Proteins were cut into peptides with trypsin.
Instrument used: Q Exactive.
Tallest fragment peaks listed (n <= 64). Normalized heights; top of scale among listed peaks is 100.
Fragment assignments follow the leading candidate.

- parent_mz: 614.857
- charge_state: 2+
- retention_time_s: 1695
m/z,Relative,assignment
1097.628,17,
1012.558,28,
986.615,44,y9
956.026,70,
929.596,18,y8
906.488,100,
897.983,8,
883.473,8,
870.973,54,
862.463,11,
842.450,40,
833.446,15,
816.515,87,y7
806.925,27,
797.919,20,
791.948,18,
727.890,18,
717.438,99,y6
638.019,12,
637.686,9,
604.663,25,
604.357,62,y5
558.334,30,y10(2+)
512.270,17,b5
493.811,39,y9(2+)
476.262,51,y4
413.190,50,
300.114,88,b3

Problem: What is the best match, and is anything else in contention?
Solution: [Acetyl]-AEGLVLKGIMR [confident]

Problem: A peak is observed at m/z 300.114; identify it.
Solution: m/z 300.114, ion b3, the first 3 residues (AEG), charge 1+.